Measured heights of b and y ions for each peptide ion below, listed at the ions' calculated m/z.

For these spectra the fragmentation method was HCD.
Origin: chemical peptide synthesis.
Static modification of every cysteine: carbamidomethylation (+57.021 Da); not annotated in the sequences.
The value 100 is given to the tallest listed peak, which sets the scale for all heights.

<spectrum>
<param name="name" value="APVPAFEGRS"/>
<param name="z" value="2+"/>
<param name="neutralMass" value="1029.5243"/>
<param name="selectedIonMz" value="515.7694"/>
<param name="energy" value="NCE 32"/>
<peakList>
  <ion x="169.097" h="40" ion="b2"/>
  <ion x="268.166" h="9" ion="b3"/>
  <ion x="319.172" h="4" ion="y3"/>
  <ion x="382.190" h="27" ion="y7++"/>
  <ion x="431.725" h="1" ion="y8++"/>
  <ion x="448.215" h="3" ion="y4"/>
  <ion x="595.283" h="10" ion="y5"/>
  <ion x="666.321" h="12" ion="y6"/>
  <ion x="763.373" h="100" ion="y7"/>
  <ion x="862.442" h="12" ion="y8"/>
</peakList>
</spectrum>

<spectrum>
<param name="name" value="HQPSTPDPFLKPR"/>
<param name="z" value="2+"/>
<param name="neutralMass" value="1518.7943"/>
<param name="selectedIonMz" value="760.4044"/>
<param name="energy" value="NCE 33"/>
<peakList>
  <ion x="175.119" h="6" ion="y1"/>
  <ion x="266.125" h="100" ion="b2"/>
  <ion x="272.172" h="5" ion="y2"/>
  <ion x="379.240" h="2" ion="y6++"/>
  <ion x="400.267" h="3" ion="y3"/>
  <ion x="485.279" h="2" ion="y8++"/>
  <ion x="551.257" h="1" ion="b5"/>
  <ion x="627.846" h="4" ion="y11++"/>
  <ion x="691.875" h="1" ion="y12++"/>
  <ion x="757.472" h="74" ion="y6"/>
  <ion x="763.337" h="5" ion="b7"/>
  <ion x="969.552" h="8" ion="y8"/>
  <ion x="1070.599" h="2" ion="y9"/>
  <ion x="1157.631" h="3" ion="y10"/>
  <ion x="1254.684" h="78" ion="y11"/>
</peakList>
</spectrum>

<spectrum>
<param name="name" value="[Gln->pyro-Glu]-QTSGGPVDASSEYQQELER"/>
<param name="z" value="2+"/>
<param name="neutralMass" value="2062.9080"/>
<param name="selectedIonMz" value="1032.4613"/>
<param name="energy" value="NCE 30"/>
<peakList>
  <ion x="175.119" h="30" ion="y1"/>
  <ion x="304.162" h="17" ion="y2"/>
  <ion x="357.140" h="9" ion="b4"/>
  <ion x="414.162" h="69" ion="b5"/>
  <ion x="417.246" h="32" ion="y3"/>
  <ion x="511.215" h="36" ion="b6"/>
  <ion x="546.288" h="22" ion="y4"/>
  <ion x="610.283" h="52" ion="b7"/>
  <ion x="674.347" h="24" ion="y5"/>
  <ion x="725.310" h="16" ion="b8"/>
  <ion x="796.347" h="13" ion="b9"/>
  <ion x="802.405" h="35" ion="y6"/>
  <ion x="825.884" h="20" ion="y14++"/>
  <ion x="883.379" h="8" ion="b10"/>
  <ion x="965.469" h="46" ion="y7"/>
  <ion x="1094.511" h="29" ion="y8"/>
  <ion x="1181.543" h="61" ion="y9"/>
  <ion x="1268.575" h="87" ion="y10"/>
  <ion x="1339.612" h="51" ion="y11"/>
  <ion x="1454.639" h="100" ion="y12"/>
  <ion x="1553.708" h="7" ion="y13"/>
  <ion x="1650.761" h="6" ion="y14"/>
</peakList>
</spectrum>

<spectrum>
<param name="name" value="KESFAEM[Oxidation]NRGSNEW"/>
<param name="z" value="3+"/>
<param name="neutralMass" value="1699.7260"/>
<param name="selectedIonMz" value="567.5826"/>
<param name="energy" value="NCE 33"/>
<peakList>
  <ion x="173.092" h="1" ion="b3++"/>
  <ion x="205.097" h="100" ion="y1"/>
  <ion x="258.145" h="11" ion="b2"/>
  <ion x="282.145" h="2" ion="b5++"/>
  <ion x="345.177" h="5" ion="b3"/>
  <ion x="492.245" h="6" ion="b4"/>
  <ion x="535.215" h="1" ion="y4"/>
  <ion x="555.256" h="4" ion="b9++"/>
  <ion x="563.282" h="8" ion="b5"/>
  <ion x="583.767" h="2" ion="b10++"/>
  <ion x="627.283" h="6" ion="b11++"/>
  <ion x="684.304" h="26" ion="b12++"/>
  <ion x="692.325" h="5" ion="b6"/>
  <ion x="748.337" h="1" ion="y6"/>
  <ion x="748.825" h="28" ion="b13++"/>
  <ion x="862.380" h="2" ion="y7"/>
</peakList>
</spectrum>

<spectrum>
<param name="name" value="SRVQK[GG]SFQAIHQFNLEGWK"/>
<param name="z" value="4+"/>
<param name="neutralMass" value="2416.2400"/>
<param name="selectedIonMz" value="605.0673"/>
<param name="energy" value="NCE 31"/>
<peakList>
  <ion x="147.113" h="32" ion="y1"/>
  <ion x="244.140" h="15" ion="b2"/>
  <ion x="333.192" h="12" ion="y2"/>
  <ion x="343.209" h="24" ion="b3"/>
  <ion x="357.206" h="22" ion="b5++"/>
  <ion x="390.214" h="36" ion="y3"/>
  <ion x="400.722" h="11" ion="b6++"/>
  <ion x="471.267" h="100" ion="b4"/>
  <ion x="474.257" h="10" ion="b7++"/>
  <ion x="508.939" h="5" ion="b12+++"/>
  <ion x="511.259" h="4" ion="y8++"/>
  <ion x="519.256" h="27" ion="y4"/>
  <ion x="538.286" h="7" ion="b8++"/>
  <ion x="557.962" h="6" ion="b13+++"/>
  <ion x="573.804" h="10" ion="b9++"/>
  <ion x="579.788" h="48" ion="y9++"/>
  <ion x="595.976" h="7" ion="b14+++"/>
  <ion x="632.340" h="20" ion="y5"/>
  <ion x="636.330" h="16" ion="y10++"/>
  <ion x="649.667" h="7" ion="y15+++"/>
  <ion x="671.849" h="60" ion="y11++"/>
  <ion x="698.876" h="16" ion="b11++"/>
  <ion x="713.405" h="11" ion="b5"/>
  <ion x="725.376" h="11" ion="y17+++"/>
  <ion x="735.878" h="48" ion="y12++"/>
  <ion x="746.383" h="27" ion="y6"/>
  <ion x="762.905" h="10" ion="b12++"/>
  <ion x="800.437" h="22" ion="b6"/>
  <ion x="809.412" h="72" ion="y13++"/>
  <ion x="836.439" h="8" ion="b13++"/>
  <ion x="852.928" h="86" ion="y14++"/>
  <ion x="893.452" h="56" ion="y7"/>
  <ion x="947.506" h="5" ion="b7"/>
  <ion x="950.003" h="6" ion="b15++"/>
  <ion x="973.997" h="10" ion="y15++"/>
  <ion x="1021.510" h="29" ion="y8"/>
  <ion x="1043.035" h="9" ion="b17++"/>
  <ion x="1158.569" h="24" ion="y9"/>
  <ion x="1342.690" h="7" ion="y11"/>
</peakList>
</spectrum>

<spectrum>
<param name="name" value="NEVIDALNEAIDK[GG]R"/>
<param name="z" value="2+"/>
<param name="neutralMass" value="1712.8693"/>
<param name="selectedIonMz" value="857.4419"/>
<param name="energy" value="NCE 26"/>
<peakList>
  <ion x="175.119" h="8" ion="y1"/>
  <ion x="244.093" h="62" ion="b2"/>
  <ion x="343.161" h="100" ion="b3"/>
  <ion x="417.257" h="33" ion="y2"/>
  <ion x="456.245" h="19" ion="b4"/>
  <ion x="532.284" h="30" ion="y3"/>
  <ion x="571.272" h="14" ion="b5"/>
  <ion x="629.823" h="4" ion="y10++"/>
  <ion x="642.309" h="27" ion="b6"/>
  <ion x="645.368" h="18" ion="y4"/>
  <ion x="686.365" h="17" ion="y11++"/>
  <ion x="716.405" h="30" ion="y5"/>
  <ion x="735.899" h="28" ion="y12++"/>
  <ion x="755.393" h="16" ion="b7"/>
  <ion x="800.420" h="17" ion="y13++"/>
  <ion x="845.448" h="21" ion="y6"/>
  <ion x="869.436" h="4" ion="b8"/>
  <ion x="959.490" h="69" ion="y7"/>
  <ion x="998.479" h="11" ion="b9"/>
  <ion x="1069.516" h="8" ion="b10"/>
  <ion x="1072.575" h="45" ion="y8"/>
  <ion x="1143.612" h="37" ion="y9"/>
  <ion x="1182.600" h="5" ion="b11"/>
  <ion x="1258.639" h="84" ion="y10"/>
  <ion x="1297.627" h="5" ion="b12"/>
  <ion x="1371.723" h="56" ion="y11"/>
  <ion x="1470.791" h="10" ion="y12"/>
  <ion x="1539.765" h="2" ion="b13"/>
</peakList>
</spectrum>

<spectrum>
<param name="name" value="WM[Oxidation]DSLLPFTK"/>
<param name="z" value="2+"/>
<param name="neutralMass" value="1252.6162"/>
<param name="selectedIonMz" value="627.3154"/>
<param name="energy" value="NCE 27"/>
<peakList>
  <ion x="147.113" h="6" ion="y1"/>
  <ion x="248.160" h="11" ion="y2"/>
  <ion x="334.122" h="30" ion="b2"/>
  <ion x="395.229" h="5" ion="y3"/>
  <ion x="449.149" h="6" ion="b3"/>
  <ion x="492.282" h="100" ion="y4"/>
  <ion x="534.276" h="3" ion="y9++"/>
  <ion x="536.181" h="3" ion="b4"/>
  <ion x="605.366" h="22" ion="y5"/>
  <ion x="649.265" h="5" ion="b5"/>
  <ion x="718.450" h="11" ion="y6"/>
  <ion x="762.349" h="10" ion="b6"/>
  <ion x="805.482" h="15" ion="y7"/>
  <ion x="920.509" h="66" ion="y8"/>
  <ion x="1006.470" h="1" ion="b8"/>
  <ion x="1067.544" h="21" ion="y9"/>
</peakList>
</spectrum>

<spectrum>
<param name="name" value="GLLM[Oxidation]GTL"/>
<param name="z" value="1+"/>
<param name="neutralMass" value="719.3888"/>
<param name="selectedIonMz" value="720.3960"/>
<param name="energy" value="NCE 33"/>
<peakList>
  <ion x="132.102" h="2" ion="y1"/>
  <ion x="171.113" h="18" ion="b2"/>
  <ion x="233.150" h="5" ion="y2"/>
  <ion x="284.197" h="100" ion="b3"/>
  <ion x="431.232" h="26" ion="b4"/>
  <ion x="437.206" h="18" ion="y4"/>
  <ion x="488.254" h="6" ion="b5"/>
  <ion x="550.291" h="13" ion="y5"/>
  <ion x="589.301" h="9" ion="b6"/>
</peakList>
</spectrum>

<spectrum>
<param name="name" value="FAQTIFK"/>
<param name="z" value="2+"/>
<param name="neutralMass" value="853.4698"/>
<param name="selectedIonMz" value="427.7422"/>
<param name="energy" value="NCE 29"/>
<peakList>
  <ion x="147.113" h="23" ion="y1"/>
  <ion x="219.113" h="34" ion="b2"/>
  <ion x="294.181" h="61" ion="y2"/>
  <ion x="347.171" h="6" ion="b3"/>
  <ion x="407.265" h="19" ion="y3"/>
  <ion x="448.219" h="4" ion="b4"/>
  <ion x="508.313" h="35" ion="y4"/>
  <ion x="561.303" h="2" ion="b5"/>
  <ion x="636.372" h="61" ion="y5"/>
  <ion x="707.409" h="100" ion="y6"/>
</peakList>
</spectrum>

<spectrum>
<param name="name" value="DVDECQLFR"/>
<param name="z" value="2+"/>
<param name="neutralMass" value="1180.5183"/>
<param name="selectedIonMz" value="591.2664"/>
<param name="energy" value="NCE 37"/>
<peakList>
  <ion x="175.119" h="47" ion="y1"/>
  <ion x="215.103" h="26" ion="b2"/>
  <ion x="322.187" h="28" ion="y2"/>
  <ion x="330.130" h="10" ion="b3"/>
  <ion x="435.271" h="20" ion="y3"/>
  <ion x="459.172" h="2" ion="b4"/>
  <ion x="563.330" h="21" ion="y4"/>
  <ion x="723.361" h="51" ion="y5"/>
  <ion x="852.403" h="39" ion="y6"/>
  <ion x="967.430" h="100" ion="y7"/>
</peakList>
</spectrum>

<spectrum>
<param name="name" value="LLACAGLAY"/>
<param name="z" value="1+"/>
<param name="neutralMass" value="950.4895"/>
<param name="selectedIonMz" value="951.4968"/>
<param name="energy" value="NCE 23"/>
<peakList>
  <ion x="298.213" h="2" ion="b3"/>
  <ion x="423.224" h="1" ion="y4"/>
  <ion x="458.243" h="11" ion="b4"/>
  <ion x="494.261" h="6" ion="y5"/>
  <ion x="529.280" h="22" ion="b5"/>
  <ion x="586.302" h="52" ion="b6"/>
  <ion x="699.386" h="100" ion="b7"/>
  <ion x="725.329" h="13" ion="y7"/>
  <ion x="770.423" h="99" ion="b8"/>
</peakList>
</spectrum>

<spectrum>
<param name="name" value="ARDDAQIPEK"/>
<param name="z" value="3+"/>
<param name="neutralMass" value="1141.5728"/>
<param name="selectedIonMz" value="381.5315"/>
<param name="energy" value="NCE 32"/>
<peakList>
  <ion x="147.113" h="25" ion="y1"/>
  <ion x="187.108" h="11" ion="y3++"/>
  <ion x="228.146" h="4" ion="b2"/>
  <ion x="229.603" h="5" ion="b4++"/>
  <ion x="265.122" h="6" ion="b5++"/>
  <ion x="276.155" h="22" ion="y2"/>
  <ion x="343.172" h="7" ion="b3"/>
  <ion x="373.208" h="100" ion="y3"/>
  <ion x="458.199" h="78" ion="b4"/>
  <ion x="486.292" h="14" ion="y4"/>
  <ion x="529.237" h="49" ion="b5"/>
  <ion x="657.295" h="69" ion="b6"/>
</peakList>
</spectrum>